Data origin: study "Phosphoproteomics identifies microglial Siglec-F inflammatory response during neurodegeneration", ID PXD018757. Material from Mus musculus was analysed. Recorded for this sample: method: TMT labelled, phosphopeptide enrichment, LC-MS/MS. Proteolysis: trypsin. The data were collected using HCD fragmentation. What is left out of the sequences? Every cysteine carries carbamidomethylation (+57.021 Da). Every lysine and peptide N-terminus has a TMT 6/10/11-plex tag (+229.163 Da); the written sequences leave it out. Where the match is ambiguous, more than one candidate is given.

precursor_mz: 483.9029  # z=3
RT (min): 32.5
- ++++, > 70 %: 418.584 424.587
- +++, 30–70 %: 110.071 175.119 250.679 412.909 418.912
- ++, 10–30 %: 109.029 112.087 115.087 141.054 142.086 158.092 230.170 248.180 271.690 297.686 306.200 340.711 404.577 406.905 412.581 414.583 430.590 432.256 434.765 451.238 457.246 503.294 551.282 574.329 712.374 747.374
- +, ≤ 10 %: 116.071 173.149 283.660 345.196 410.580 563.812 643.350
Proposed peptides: {"RRS[+79.9663]S[+79.9663]AASLGR": "99%"}
Molecular formula: C49[13C]4H99N20[15N]O22P2
Explained intensity: 22%
Cleavages seen: 5 of 9
Protein: Arf-GAP with GTPase, ANK repeat and PH domain-containing protein 2 (Agap2, Q3UHD9)
Protein positions: 1169-1178
Organism: Mus musculus
Order not shown by the fragments: R1-R2, S7-G9
Peaks accounted for: {"immonium R-NH3": 112.087, "y1-NH3": 158.092, "y1": 175.119, "whole tag": 230.170, "b2^2": 271.690, "b3-H3PO4^2": 306.200, "y4": 432.256, "y5": 503.294, "y6": 574.329, "y7-H3PO4": 643.350}